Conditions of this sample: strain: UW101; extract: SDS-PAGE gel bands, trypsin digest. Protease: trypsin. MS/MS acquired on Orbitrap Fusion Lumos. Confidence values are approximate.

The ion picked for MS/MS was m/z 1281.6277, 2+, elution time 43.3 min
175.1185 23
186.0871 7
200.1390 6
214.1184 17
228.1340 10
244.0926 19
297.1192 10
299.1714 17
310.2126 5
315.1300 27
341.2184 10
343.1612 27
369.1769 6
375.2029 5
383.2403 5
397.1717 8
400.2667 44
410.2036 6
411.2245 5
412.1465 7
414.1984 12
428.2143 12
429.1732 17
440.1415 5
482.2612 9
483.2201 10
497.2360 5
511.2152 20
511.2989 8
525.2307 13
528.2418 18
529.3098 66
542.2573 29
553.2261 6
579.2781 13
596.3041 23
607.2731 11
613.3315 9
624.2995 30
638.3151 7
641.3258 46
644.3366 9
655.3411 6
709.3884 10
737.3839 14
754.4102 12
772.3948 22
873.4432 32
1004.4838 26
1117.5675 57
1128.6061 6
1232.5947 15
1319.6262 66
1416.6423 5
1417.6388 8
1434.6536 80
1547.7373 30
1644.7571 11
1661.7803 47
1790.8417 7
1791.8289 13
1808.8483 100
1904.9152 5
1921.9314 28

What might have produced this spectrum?
VNEANLIFNIDSDLMTGADEPKR (confidence 99%)

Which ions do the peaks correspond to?
y(1) at 175.1185, y(3) at 400.2667, y(4) at 529.3098, y(5) at 644.3366, y(7) at 772.3948, y(8) at 873.4432, y(9) at 1004.4838, y(10) at 1117.5675, y(11) at 1232.5947, y(12) at 1319.6262, y(13) at 1434.6536, y(14) at 1547.7373, y(15) at 1661.7803, y(16) at 1808.8483, y(17) at 1921.9314, b(2) at 214.1184, b(3) at 343.1612, b(4) at 414.1984, b(5) at 528.2418, b(6) at 641.3258, b(7) at 754.4102, b(10) at 1128.6061, y(3)-NH3 at 383.2403, y(4)-H2O at 511.2989, y(13)-H2O at 1416.6423, y(13)-NH3 at 1417.6388, y(15)-NH3 at 1644.7571, y(16)-NH3 at 1791.8289, y(17)-NH3 at 1904.9152, b(4)-NH3 at 397.1717, b(5)-NH3 at 511.2152, b(6)-NH3 at 624.2995, b(7)-NH3 at 737.3839, a(6) at 613.3315, int AN at 186.0871, int NL-CO at 200.1390, int NL at 228.1340, int NE at 244.0926, int NEA-H2O at 297.1192, int ANL at 299.1714, int NEA at 315.1300, int NLI at 341.2184, int IFN at 375.2029, int EANL at 428.2143, int NEAN at 429.1732

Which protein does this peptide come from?
Hypothetical lipoprotein (Fjoh_0823, A5FLQ8), residues 377 to 399.

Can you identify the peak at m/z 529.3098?
Peak at m/z 529.3098, assigned y(4): the last 4 residues (EPKR), charge 1+.

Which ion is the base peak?
The ion y(16) gives the peak at m/z 1808.8483; it corresponds to the last 16 residues (FNIDSDLMTGADEPKR), charge 1+.